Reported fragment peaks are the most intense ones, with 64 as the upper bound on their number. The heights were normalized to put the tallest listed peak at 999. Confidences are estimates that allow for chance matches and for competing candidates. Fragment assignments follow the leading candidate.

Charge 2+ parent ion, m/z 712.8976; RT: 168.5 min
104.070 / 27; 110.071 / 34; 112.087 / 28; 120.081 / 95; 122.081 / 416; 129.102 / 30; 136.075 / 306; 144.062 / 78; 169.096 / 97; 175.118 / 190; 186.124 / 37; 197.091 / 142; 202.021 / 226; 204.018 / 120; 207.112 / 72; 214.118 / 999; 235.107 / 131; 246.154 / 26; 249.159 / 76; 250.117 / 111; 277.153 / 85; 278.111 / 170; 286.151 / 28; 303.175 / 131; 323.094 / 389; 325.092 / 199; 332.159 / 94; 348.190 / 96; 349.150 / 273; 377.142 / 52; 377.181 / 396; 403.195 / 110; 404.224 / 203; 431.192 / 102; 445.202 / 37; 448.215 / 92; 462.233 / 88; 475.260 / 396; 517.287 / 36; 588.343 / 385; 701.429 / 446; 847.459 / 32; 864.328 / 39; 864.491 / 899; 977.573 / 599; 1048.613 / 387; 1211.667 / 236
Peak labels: 175.118: y1 | 246.154: y2 | 303.175: y3 | 404.224: y4 | 475.260: y5 | 588.343: y6 | 701.429: y7 | 864.491: y8 | 977.573: y9 | 1048.613: y10 | 1211.667: y11 | 214.118: b2 | 377.181: b3 | 448.215: b4 | 286.151: y3-NH3 | 847.459: y8-NH3 | 197.091: b2-NH3 | 431.192: b4-NH3 | 186.124: a2 | 207.112: internal-YA-CO | 235.107: internal-YA | 249.159: internal-LY-CO | 250.117: internal-NY-CO | 277.153: internal-LY | 278.111: internal-NY | 348.190: internal-YAL | 349.150: internal-NYA | 462.233: internal-NYAL | 112.087: Imm-R-NH3 | 136.075: Imm-Y
Sequence: VNYALYLIATGAR
Confidence: very strong
Mods: none
Calculated monoisotopic mass: 1423.7823 Da
Explained intensity: 78%
Bonds covered: 11 of 12
Neutral mass: 1423.781 Da

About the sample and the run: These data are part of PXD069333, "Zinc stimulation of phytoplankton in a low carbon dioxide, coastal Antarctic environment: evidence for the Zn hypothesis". The protein sample was treated with trypsin for digestion. Which instrument? Orbitrap Fusion.